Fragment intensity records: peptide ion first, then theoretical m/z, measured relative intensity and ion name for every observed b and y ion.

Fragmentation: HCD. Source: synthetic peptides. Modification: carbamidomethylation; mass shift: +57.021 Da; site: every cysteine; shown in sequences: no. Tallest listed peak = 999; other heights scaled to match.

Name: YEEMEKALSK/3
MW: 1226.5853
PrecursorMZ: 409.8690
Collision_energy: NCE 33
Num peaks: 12
147.113 999 y1
234.145 403 y2
293.113 140 b2
347.229 154 y3
403.726 80 y7 2+
418.266 278 y4
422.156 69 b3
468.247 61 y8 2+
532.768 54 y9 2+
546.361 143 y5
675.404 192 y6
806.444 131 y7

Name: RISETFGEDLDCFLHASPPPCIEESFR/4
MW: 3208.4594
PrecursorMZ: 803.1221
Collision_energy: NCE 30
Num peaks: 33
175.119 278 y1
322.187 33 y2
357.224 93 b3
367.695 29 b6 2+
390.698 27 y6 2+
396.206 56 b7 2+
409.219 288 y3
460.727 26 b8 2+
486.267 117 b4
518.241 102 b9 2+
519.240 153 y8 2+
538.262 474 y4
567.766 556 y9 2+
574.783 37 b10 2+
587.315 371 b5
616.292 672 y10 2+
631.293 37 b16 3+
667.305 918 y5
734.383 446 b6
780.389 712 y6
791.405 280 b7
910.917 190 b15 2+
920.447 209 b8
940.419 380 y7
946.436 235 b16 2+
989.952 702 b17 2+
1035.474 481 b9
1037.472 999 y8
1038.478 824 b18 2+
1134.525 285 y9
1135.531 263 b20 2+
1231.578 195 y10
1263.585 119 b11

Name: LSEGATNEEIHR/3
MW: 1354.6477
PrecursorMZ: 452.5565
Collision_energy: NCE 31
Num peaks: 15
175.119 915 y1
201.123 864 b2
312.178 640 y2
399.199 216 y6 2+
425.262 448 y3
449.723 651 y7 2+
485.241 306 y8 2+
513.752 852 y9 2+
554.305 602 y4
578.273 373 y10 2+
621.789 999 y11 2+
683.347 619 y5
797.390 766 y6
898.438 702 y7
1026.496 368 y9

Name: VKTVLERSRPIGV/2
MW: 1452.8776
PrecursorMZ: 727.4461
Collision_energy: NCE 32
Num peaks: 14
228.171 79 b2
329.218 34 b3
385.245 61 y4
392.743 53 y7 2+
513.806 21 y9 2+
535.327 174 b9 2+
563.341 20 y10 2+
613.864 59 y11 2+
628.378 58 y6
668.907 39 b12 2+
670.413 21 b6
677.912 999 y12 2+
784.479 62 y7
913.521 19 y8

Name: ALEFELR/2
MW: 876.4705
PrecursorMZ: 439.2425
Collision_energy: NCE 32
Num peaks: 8
175.119 180 y1
185.128 255 b2
282.661 22 y4 2+
288.203 272 y2
417.246 106 y3
564.314 441 y4
693.357 999 y5
806.441 57 y6

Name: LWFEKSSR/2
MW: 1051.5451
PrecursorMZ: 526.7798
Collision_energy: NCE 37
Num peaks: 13
175.119 90 y1
239.143 16 y4 2+
262.151 28 y2
300.171 217 b2
303.664 8 y5 2+
349.183 122 y3
377.198 126 y6 2+
447.239 14 b3
470.238 137 y7 2+
477.278 314 y4
606.321 367 y5
753.389 999 y6
939.468 117 y7

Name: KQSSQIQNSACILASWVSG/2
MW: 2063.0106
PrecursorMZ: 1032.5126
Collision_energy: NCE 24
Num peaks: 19
448.219 180 y4
535.251 190 y5
559.283 131 b5
606.288 248 y6
672.367 347 b6
673.330 359 b12 2+
719.372 186 y7
729.872 394 b13 2+
765.391 685 b14 2+
800.426 890 b7
808.907 562 b15 2+
901.946 444 b16 2+
914.469 176 b8
951.481 999 b17 2+
992.487 167 y9
994.997 646 b18 2+
1232.569 162 b11
1345.653 405 b12
1458.737 256 b13